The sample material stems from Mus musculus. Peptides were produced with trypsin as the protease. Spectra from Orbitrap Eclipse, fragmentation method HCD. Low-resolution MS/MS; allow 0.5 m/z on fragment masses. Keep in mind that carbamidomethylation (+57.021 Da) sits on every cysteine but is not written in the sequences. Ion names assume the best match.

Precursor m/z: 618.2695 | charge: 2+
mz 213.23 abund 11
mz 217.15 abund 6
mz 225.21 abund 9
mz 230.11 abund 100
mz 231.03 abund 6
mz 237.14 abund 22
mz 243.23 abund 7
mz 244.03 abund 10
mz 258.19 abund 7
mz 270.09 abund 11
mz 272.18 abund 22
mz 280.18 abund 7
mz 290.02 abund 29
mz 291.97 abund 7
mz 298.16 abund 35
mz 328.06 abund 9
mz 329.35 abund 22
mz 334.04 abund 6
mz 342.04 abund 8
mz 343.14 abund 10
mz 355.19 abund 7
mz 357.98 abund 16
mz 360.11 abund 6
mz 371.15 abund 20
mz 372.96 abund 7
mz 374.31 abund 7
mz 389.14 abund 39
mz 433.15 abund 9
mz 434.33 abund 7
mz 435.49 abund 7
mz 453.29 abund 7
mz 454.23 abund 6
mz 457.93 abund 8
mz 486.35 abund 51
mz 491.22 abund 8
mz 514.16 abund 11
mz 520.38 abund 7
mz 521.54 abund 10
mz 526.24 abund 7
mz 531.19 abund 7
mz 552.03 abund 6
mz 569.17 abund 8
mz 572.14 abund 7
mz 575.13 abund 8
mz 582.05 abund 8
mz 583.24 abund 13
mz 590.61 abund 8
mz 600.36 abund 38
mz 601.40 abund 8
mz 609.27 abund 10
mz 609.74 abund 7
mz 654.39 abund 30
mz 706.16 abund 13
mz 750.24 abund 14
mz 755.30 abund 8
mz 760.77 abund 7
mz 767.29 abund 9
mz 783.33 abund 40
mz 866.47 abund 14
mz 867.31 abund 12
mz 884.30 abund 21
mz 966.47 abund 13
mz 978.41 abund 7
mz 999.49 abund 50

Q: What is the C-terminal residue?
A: Methionine (M)

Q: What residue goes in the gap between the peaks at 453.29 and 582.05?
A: The peaks are 128.76 apart, matching glutamate (E) with residue mass 129.04.

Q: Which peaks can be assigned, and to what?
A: y2 = 237.14 | y4 = 453.29 | y5 = 582.05 | y7 = 750.24 | b2 = 244.03 | b3 = 357.98 | b4 = 486.35 | b5 = 583.24 | b6 = 654.39 | b7 = 783.33 | b8 = 884.30 | b9 = 999.49 | y3-H2O = 334.04 | b8-H2O = 866.47 | a7 = 755.30 | prec-H2O²⁺ = 609.27

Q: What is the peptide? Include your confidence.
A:
#1 RSNQPAETDSM (99%)

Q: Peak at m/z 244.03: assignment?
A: m/z 244.03 is labelled b2, which refers to the first 2 residues (RS), charge 1+.